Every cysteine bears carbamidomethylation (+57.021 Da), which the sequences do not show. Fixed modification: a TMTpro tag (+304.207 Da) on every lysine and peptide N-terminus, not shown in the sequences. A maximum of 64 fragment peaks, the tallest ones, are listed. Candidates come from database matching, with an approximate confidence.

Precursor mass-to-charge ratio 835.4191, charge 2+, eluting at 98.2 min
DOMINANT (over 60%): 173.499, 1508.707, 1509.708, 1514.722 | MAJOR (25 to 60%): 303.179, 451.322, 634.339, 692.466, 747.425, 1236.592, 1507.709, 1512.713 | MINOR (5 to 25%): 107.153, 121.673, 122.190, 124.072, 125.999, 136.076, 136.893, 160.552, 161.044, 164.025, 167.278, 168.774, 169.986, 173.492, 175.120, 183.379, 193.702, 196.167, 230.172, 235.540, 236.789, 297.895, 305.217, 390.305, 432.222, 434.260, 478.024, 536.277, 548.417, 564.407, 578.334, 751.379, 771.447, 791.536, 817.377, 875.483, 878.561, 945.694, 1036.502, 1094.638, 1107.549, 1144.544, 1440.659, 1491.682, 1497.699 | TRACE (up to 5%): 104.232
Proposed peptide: EEAIQFSEEQR (0.99)
Precursor mass error: -2.6 ppm | Cleavages seen: 8 of 10 | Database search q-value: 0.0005 | Organism: Mus musculus | Neutral mass: 1668.824 Da | Order taken from the database: F6-E8
Fragment annotation: 303.179 y2 | 1236.592 y10 | 747.425 b4 | 634.339 b3 | 175.120 y1 | 434.260 b1 | 432.222 y3 | 305.217 intact tag | 1107.549 y9 | 875.483 b5

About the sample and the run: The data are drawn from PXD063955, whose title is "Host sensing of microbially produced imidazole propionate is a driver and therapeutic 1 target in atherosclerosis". Species of origin: Mus musculus. Protein cleavage by trypsin. Instrument: Orbitrap Fusion (fragmentation by HCD).